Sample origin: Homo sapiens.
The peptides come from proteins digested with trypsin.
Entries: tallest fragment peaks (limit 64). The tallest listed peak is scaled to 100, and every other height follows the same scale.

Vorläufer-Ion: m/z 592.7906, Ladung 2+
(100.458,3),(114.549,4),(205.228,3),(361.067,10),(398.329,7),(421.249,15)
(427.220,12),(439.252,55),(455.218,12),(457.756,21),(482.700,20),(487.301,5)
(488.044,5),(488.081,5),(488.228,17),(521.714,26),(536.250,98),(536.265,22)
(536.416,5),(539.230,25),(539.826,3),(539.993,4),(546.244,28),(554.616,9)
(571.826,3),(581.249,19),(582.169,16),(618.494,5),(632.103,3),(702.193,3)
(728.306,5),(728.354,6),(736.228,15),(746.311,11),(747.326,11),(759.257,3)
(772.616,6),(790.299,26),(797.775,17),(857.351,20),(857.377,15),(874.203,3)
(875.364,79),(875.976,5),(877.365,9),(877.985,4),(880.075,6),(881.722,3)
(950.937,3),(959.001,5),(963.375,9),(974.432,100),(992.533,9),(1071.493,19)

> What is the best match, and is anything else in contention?
LPVEEAY(ph)KR (almost certain, 99%)

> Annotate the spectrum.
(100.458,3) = unassigned,(114.549,4) = unassigned,(205.228,3) = unassigned,(361.067,10) = unassigned,(398.329,7) = unassigned,(421.249,15) = b4-H2O
(427.220,12) = unassigned,(439.252,55) = b4,(455.218,12) = unassigned,(457.756,21) = unassigned,(482.700,20) = unassigned,(487.301,5) = unassigned
(488.044,5) = unassigned,(488.081,5) = unassigned,(488.228,17) = unassigned,(521.714,26) = unassigned,(536.250,98) = y8²⁺,(536.265,22) = unassigned
(536.416,5) = unassigned,(539.230,25) = unassigned,(539.826,3) = unassigned,(539.993,4) = unassigned,(546.244,28) = y3,(554.616,9) = unassigned
(571.826,3) = unassigned,(581.249,19) = unassigned,(582.169,16) = unassigned,(618.494,5) = unassigned,(632.103,3) = unassigned,(702.193,3) = unassigned
(728.306,5) = y5-H2O,(728.354,6) = unassigned,(736.228,15) = unassigned,(746.311,11) = y5,(747.326,11) = unassigned,(759.257,3) = unassigned
(772.616,6) = unassigned,(790.299,26) = unassigned,(797.775,17) = unassigned,(857.351,20) = y6-H2O,(857.377,15) = unassigned,(874.203,3) = unassigned
(875.364,79) = y6,(875.976,5) = unassigned,(877.365,9) = unassigned,(877.985,4) = unassigned,(880.075,6) = unassigned,(881.722,3) = unassigned
(950.937,3) = unassigned,(959.001,5) = unassigned,(963.375,9) = unassigned,(974.432,100) = y7,(992.533,9) = unassigned,(1071.493,19) = y8

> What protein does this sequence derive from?
Desmoplakin (DSP, P15924), residues 2310 to 2318.